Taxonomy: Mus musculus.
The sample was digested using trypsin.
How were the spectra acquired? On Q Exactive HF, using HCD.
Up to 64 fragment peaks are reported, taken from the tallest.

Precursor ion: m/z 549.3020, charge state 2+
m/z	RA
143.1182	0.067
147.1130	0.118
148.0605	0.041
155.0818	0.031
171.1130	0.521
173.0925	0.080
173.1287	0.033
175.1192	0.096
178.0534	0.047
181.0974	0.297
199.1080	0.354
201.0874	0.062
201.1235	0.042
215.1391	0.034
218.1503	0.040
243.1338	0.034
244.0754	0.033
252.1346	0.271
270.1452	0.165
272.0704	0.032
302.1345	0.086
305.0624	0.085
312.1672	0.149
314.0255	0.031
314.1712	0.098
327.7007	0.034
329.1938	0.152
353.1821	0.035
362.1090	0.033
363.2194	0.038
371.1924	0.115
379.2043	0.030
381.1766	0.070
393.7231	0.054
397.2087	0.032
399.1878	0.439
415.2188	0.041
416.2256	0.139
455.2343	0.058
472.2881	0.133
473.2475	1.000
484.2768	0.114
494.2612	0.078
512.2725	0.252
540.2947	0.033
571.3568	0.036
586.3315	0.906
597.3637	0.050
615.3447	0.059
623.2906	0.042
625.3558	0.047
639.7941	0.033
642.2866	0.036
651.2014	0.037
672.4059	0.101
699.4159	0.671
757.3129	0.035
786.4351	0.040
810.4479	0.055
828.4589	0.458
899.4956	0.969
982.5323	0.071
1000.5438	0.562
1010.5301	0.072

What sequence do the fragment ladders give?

The precursor m/z of 549.3020 at charge 2+ translates to a neutral mass of 1096.589 Da.

y series, C-terminal end first, starting from the mass of water plus a proton (19.018):
y1 175.1192: +156.1014 = R
y3 329.1938: +154.0746 = a gap that could be G + P
y4 416.2256: +87.0318 = S
y5 473.2475: +57.0219 = G
y6 586.3315: +113.0840 = L/I
y7 699.4159: +113.0844 = L/I
y8 828.4589: +129.0430 = E
y9 899.4956: +71.0367 = A
y10 1000.5438: +101.0482 = T
From the end of the y ladder to the whole peptide (MH+): 97.05 = P

b series | from N-terminus | start H+ (1.007):
b2 199.1080: +198.1007 = a gap that could be P + T
b3 270.1452: +71.0372 = A
b4 399.1878: +129.0426 = E
b5 512.2725: +113.0847 = L/I
b6 625.3558: +113.0833 = L/I

What the steps support is PTAELLGS{154.0746}R; they leave the rest open. Each L may be isoleucine.

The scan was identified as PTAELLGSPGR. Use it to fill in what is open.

PG weighs 154.074, for the gap of 154.0746.
Calculated mass 1096.588 Da; observed 1096.589 Da.

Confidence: 99%
Ions assigned: internal-PG at 155.0818; a2 at 171.1130; internal-TA at 173.0925; y1 at 175.1192; b2-H2O at 181.0974; b2 at 199.1080; internal-AE at 201.0874; internal-EL-CO at 215.1391; internal-EL at 243.1338; b3-H2O at 252.1346; b3 at 270.1452; internal-TAE at 302.1345; y3-NH3 at 312.1672; internal-AEL at 314.1712; y3 at 329.1938; a4 at 371.1924; b4-H2O at 381.1766; b4 at 399.1878; internal-TAEL at 415.2188; y4 at 416.2256; y5-H2O at 455.2343; y5 at 473.2475; a5 at 484.2768; b5-H2O at 494.2612; b5 at 512.2725; parent-H2O^2 at 540.2947; y6 at 586.3315; a6 at 597.3637; b6 at 625.3558; y7 at 699.4159; y8-H2O at 810.4479; y8 at 828.4589; y9 at 899.4956; y10-H2O at 982.5323; y10 at 1000.5438